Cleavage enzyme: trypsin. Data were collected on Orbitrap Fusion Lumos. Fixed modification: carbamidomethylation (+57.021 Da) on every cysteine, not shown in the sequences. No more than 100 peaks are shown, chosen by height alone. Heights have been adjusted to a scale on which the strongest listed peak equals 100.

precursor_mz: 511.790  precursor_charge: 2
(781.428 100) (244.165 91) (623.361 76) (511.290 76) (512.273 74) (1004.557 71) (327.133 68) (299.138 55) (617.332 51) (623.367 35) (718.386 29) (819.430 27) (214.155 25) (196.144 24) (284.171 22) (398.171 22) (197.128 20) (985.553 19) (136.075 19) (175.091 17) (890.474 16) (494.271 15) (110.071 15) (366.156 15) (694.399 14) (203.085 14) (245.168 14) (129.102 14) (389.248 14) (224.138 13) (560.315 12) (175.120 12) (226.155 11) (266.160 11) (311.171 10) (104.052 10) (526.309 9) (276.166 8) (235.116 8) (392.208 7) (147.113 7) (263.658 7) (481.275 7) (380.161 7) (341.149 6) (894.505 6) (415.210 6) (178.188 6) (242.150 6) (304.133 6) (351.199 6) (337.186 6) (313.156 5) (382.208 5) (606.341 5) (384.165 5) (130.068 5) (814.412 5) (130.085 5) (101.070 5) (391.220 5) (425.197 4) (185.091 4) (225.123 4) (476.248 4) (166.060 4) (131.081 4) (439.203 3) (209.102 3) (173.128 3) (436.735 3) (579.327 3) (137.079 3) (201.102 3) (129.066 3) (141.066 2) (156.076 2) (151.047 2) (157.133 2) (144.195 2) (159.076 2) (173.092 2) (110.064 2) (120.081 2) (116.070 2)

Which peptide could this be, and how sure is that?
QLSAPHITR [0.99]

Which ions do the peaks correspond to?
y7+ = 781.428; y5+ = 623.361; a2+ = 214.155; H immonium = 110.071; y6+ = 694.399; y3+ = 389.248; b2-H2O+ = 224.138; y1+ = 175.120; b3-H2O+ = 311.171; y4+ = 526.309; y2+ = 276.166; y4++ = 263.658; b2+ = 242.150; b4-H2O+ = 382.208; y5-NH3+ = 606.341; a1+ = 101.070; y7++ = 391.220; b2-NH3+ = 225.123